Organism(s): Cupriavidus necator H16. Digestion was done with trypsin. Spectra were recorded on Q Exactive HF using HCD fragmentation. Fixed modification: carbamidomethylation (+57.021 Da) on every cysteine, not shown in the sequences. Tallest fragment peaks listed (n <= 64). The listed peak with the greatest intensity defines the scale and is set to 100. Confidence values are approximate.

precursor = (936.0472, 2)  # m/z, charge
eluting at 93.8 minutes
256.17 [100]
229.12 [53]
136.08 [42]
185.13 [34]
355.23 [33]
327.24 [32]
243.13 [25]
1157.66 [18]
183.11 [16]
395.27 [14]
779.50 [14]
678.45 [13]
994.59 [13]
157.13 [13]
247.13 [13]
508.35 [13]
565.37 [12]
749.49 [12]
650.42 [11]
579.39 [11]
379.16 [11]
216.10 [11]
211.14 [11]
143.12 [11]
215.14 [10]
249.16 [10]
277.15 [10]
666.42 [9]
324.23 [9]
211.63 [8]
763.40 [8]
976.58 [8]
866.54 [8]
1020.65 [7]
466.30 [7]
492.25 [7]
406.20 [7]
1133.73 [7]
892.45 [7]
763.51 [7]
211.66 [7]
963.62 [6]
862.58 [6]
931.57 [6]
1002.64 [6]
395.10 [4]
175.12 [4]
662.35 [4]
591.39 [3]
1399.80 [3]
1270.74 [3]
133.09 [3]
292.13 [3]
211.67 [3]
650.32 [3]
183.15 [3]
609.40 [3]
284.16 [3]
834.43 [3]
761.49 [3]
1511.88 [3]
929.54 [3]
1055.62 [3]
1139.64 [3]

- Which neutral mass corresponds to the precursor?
  From (m/z − 1.00728) × 2 we get 1870.080 Da.

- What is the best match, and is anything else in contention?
  ALAVPLLALTGLSQYLEV
Confidence: very strong, 99%

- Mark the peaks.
  b3 at 256.17; y2-H2O at 229.12; imm(Y) at 136.08; b2 at 185.13; b4 at 355.23; a4 at 327.24; int LE at 243.13; int PLLA at 395.27; b7 at 678.45; a2 at 157.13; y2 at 247.13; int PLLAL at 508.35; b6 at 565.37; b8 at 749.49; int SQY at 379.16; int SQ at 216.10; int PL at 211.14; int LT at 215.14; int YL-CO at 249.16; int YL at 277.15; int PLL at 324.23; b11 at 1020.65; int LSQY at 492.25; int YLE at 406.20; b12 at 1133.73; b10 at 963.62; b9 at 862.58; b11-H2O at 1002.64; int QY at 292.13; int PL-CO at 183.15; int PLLALT at 609.40; b15 at 1511.88

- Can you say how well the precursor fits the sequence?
  Calculation gives m/z 936.0481, hence an error of -0.9 ppm.